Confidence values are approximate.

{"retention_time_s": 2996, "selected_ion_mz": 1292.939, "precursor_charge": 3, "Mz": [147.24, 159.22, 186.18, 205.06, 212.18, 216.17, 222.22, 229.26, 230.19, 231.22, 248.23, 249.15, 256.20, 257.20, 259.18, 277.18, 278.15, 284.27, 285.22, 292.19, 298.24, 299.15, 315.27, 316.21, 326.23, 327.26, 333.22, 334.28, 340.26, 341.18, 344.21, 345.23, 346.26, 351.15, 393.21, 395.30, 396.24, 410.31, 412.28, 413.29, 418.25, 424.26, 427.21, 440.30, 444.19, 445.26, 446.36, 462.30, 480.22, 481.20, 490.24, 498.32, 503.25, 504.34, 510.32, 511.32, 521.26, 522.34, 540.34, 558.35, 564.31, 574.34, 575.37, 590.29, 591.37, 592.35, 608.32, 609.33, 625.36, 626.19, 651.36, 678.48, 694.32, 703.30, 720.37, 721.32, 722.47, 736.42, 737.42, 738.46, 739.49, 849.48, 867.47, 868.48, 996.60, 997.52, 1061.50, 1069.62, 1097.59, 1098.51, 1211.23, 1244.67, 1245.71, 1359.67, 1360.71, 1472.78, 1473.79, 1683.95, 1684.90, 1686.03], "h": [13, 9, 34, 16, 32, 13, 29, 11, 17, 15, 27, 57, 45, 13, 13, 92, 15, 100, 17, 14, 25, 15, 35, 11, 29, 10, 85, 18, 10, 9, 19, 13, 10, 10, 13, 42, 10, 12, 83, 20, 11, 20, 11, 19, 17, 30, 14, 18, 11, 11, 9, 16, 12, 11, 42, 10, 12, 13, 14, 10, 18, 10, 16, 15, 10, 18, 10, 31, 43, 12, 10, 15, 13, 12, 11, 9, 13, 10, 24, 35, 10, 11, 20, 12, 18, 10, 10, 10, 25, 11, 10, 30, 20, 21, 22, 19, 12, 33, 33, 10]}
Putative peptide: FEFGQISQQTYQPWKPNNPNLDFTEEIDDFTK 99%
Elemental formula: C177H250N42O57 | Theoretical neutral mass: 3875.7955 Da | Backbone bonds with an ion: 17 of 31 | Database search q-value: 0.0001 | Neutral mass: 3875.795 Da
What each peak is: b2 277.18, a2 249.15, y5 625.36, y3 395.30, y4 510.32, y6 738.46, y14 M+1 1684.90, y14 1683.95, b5 609.33, y10 1244.67, y2 248.23, y9 1097.59, y11 M+1 1360.71, y11 1359.67, y7 867.47, y10 M+1 1245.71, b3 424.26, y12 1472.78, b5-NH3 592.35, y8 996.60, y2-H2O 230.19, y1 147.24, b6 722.47, b2-H2O 259.18, y7 M+1 868.48, y5 M+1 626.19, y12 M+1 1473.79, y9 M+1 1098.51, y6-H2O 720.37, y7-H2O 849.48, y8 M+1 997.52, y4 M+1 511.32, y5-NH3 608.32, y6 M+1 739.49, immonium W 159.22

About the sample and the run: The biological source of the sample is Apis mellifera. Recorded for this sample: material: hemocytes; extract: cell-surface tryptic shaving peptides. Digested with trypsin. Setup: Orbitrap Exploris 240, HCD. Fragment m/z values are accurate only to about 0.5.